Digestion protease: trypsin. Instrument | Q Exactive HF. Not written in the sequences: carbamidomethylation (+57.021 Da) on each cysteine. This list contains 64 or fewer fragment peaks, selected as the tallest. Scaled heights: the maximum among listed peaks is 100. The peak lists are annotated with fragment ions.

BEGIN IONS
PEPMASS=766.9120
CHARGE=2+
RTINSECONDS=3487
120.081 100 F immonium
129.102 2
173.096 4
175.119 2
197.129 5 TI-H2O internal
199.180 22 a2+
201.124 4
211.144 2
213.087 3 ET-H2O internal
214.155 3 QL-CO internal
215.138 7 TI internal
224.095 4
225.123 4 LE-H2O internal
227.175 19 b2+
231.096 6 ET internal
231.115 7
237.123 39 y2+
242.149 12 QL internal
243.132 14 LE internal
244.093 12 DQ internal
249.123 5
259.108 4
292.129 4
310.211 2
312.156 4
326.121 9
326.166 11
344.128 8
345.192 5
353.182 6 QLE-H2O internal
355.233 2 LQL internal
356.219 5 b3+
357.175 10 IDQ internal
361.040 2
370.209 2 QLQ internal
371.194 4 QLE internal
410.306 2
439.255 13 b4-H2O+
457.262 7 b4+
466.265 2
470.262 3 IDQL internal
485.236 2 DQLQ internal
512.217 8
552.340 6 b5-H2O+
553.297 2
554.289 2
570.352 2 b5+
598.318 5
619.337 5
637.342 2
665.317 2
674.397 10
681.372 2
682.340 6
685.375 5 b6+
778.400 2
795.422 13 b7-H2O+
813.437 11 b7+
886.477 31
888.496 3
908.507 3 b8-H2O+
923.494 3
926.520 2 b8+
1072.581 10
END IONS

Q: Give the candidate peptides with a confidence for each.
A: LLETIDQLQLEFA (confident, 99%)